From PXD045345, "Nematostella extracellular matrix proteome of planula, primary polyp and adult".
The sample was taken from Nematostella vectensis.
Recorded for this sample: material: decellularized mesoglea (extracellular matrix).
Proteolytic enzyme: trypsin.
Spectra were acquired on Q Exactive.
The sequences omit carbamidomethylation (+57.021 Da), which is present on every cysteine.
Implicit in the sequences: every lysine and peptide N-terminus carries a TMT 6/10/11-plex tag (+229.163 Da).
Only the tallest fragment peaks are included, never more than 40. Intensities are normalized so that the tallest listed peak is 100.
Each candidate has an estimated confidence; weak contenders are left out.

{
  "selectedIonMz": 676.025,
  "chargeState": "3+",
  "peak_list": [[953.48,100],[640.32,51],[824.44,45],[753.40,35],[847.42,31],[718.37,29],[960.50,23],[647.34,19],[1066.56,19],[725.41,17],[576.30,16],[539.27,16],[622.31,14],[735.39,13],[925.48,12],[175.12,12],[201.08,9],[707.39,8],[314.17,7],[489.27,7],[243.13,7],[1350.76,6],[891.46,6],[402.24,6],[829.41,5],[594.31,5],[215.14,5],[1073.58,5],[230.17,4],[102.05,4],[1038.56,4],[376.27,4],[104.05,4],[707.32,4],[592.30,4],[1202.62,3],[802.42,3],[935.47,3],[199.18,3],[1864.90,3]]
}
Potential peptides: {"GHDTIAEILEAASSGGLR": "99%"}
Modified residues: only the fixed ones; Chemical formula: C83[13C]4H145N24[15N]O30; Theoretical neutral mass: 2025.0694 Da; Explained intensity: 91%; Protein match: Ankyrin repeat, SAM and basic leucine zipper domain-containing protein 1 (NEMVEDRAFT_v1g199674, A7RNE2); Residues: 324-341
Identified fragments: 102.05: imm(E); 175.12: y_1; 201.08: int AE; 215.14: int TI; 230.17: intact tag; 243.13: int EI; 314.17: int IAE; 402.24: y_4; 489.27: y_5; 539.27: b_3; 576.30: y_6; 622.31: b_4-H2O; 640.32: b_4; 647.34: y_7; 718.37: y_8; 725.41: a_5; 735.39: b_5-H2O; 753.40: b_5; 824.44: b_6; 829.41: y_9-H2O; 847.42: y_9; 925.48: a_7; 935.47: b_7-H2O; 953.48: b_7; 960.50: y_10; 1038.56: a_8; 1066.56: b_8; 1073.58: y_11; 1202.62: y_12